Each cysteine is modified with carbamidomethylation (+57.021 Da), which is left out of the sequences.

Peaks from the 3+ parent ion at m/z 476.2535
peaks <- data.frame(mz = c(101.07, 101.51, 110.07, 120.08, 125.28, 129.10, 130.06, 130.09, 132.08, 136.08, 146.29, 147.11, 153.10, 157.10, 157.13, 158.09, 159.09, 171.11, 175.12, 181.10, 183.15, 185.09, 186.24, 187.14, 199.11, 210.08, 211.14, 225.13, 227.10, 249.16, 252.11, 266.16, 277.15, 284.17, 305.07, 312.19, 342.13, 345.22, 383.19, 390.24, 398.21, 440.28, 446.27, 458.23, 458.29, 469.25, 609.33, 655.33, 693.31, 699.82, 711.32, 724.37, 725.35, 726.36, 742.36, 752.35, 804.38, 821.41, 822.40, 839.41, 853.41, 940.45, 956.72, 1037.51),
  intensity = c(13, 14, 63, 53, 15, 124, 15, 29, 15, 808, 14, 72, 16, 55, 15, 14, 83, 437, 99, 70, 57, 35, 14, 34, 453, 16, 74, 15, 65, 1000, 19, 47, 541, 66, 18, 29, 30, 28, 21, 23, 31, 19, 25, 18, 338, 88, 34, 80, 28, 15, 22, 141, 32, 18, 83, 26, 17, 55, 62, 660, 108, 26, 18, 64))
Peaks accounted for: y1 (147.11), y2 (284.17), y3 (398.21), y4 (469.25), y5 (655.33), y6 (742.36), y7 (839.41), y9 (1037.51), b2 (277.15), b3 (390.24), y1-H2O (129.10), y1-NH3 (130.09), y2-H2O (266.16), y7-H2O (821.41), a2 (249.16), PS-CO internal (157.10), PT-CO internal (171.11), PT-H2O internal (181.10), IP-CO internal (183.15), PS internal (185.09), PT internal (199.11), IP internal (211.14), NH internal (252.11), IPT internal (312.19), PSWANH internal (693.31), Imm-H (110.07), Imm-Y (136.08), Imm-W (159.09)
Candidate: IYIPTPSWANHK
Probability correct: 99%
Modified residues: none; Molecular formula: C68H99N17O17; Calculated monoisotopic mass: 1425.7405 Da; Mass error: -1.3 ppm; Intensity explained: 78%

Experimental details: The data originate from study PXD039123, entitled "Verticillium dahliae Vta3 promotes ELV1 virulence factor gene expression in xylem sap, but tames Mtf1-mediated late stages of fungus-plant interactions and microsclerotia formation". Sample: Verticillium dahliae JR2. Conditions of this sample: strain: JR2; material: mycelium; medium: potato dextrose medium; time: 5 days growth; extract: GFP-Trap pull-down eluate. Digested with trypsin. Run on Q Exactive HF. Processing: isotope clusters collapsed and converted to charge 1; other peaks left as measured.